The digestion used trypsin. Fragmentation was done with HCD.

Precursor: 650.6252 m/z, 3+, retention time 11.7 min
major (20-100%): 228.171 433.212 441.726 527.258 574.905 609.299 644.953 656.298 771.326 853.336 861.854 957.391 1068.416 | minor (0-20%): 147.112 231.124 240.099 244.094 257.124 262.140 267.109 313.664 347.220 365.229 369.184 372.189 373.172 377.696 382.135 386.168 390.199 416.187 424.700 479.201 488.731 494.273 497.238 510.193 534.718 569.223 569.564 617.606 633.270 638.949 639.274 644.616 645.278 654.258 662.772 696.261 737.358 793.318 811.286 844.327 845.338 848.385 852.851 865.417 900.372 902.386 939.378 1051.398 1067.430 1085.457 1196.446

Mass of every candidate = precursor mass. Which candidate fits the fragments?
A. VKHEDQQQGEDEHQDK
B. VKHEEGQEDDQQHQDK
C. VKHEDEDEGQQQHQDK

Choose A, VKHEDQQQGEDEHQDK.

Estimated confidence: 99%
Peak identities: {"147.112": "y1", "262.140": "y2", "390.199": "y3", "527.258": "y4", "656.298": "y5", "771.326": "y6", "386.168": "y6^2", "900.372": "y7", "957.391": "y8", "479.201": "y8^2", "1085.457": "y9", "793.318": "y13^2", "861.854": "y14^2", "574.905": "y14^3", "617.606": "y15^3", "228.171": "b2", "365.229": "b3", "494.273": "b4", "609.299": "b5", "737.358": "b6", "369.184": "b6^2", "865.417": "b7", "433.212": "b7^2", "497.238": "b8^2", "902.386": "b15^2", "372.189": "y3-H2O", "373.172": "y3-NH3", "639.274": "y5-NH3", "939.378": "y8-H2O", "1067.430": "y9-H2O", "1068.416": "y9-NH3", "534.718": "y9-NH3^2", "662.772": "y11-NH3^2", "852.851": "y14-H2O^2", "853.336": "y14-NH3^2", "347.220": "b3-H2O", "848.385": "b7-NH3", "424.700": "b7-NH3^2", "488.731": "b8-NH3^2", "644.616": "precursor-H2O^3", "644.953": "precursor-NH3^3", "244.094": "internal-DQ", "257.124": "internal-QQ", "267.109": "internal-HE", "382.135": "internal-HED", "510.193": "internal-HEDQ"}